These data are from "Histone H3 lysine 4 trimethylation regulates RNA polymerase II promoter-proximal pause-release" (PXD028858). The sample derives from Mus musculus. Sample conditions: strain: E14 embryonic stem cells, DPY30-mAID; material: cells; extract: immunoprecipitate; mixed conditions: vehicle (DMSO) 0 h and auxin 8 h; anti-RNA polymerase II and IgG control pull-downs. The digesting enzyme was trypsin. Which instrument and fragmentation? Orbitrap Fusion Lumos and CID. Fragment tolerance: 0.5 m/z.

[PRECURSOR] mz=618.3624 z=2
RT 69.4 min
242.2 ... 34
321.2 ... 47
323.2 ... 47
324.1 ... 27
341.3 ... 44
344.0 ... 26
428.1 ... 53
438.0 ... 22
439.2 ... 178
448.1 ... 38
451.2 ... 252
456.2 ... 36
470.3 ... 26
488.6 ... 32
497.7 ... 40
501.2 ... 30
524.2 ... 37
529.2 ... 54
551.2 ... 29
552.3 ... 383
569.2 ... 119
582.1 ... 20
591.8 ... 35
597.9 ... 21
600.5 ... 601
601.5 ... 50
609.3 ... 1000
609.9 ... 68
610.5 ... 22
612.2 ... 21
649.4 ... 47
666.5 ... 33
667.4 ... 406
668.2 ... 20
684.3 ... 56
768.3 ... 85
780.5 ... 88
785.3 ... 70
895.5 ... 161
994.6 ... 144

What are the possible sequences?
QIVDLDTK[+304.2071]
P(correct): 99%

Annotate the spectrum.
y1+ = 451.2 | y2+ = 552.3 | y3+ = 667.4 | y4+ = 780.5 | y5+ = 895.5 | y6+ = 994.6 | y6++ = 497.7 | b2+ = 242.2 | b3+ = 341.3 | b4+ = 456.2 | b5+ = 569.2 | b6+ = 684.3 | b7+ = 785.3 | y3-H2O+ = 649.4 | b3-H2O+ = 323.2 | b4-NH3+ = 439.2 | b5-H2O+ = 551.2 | b7-NH3+ = 768.3 | p-H2O++ = 609.3 | y3+ isotope = 668.2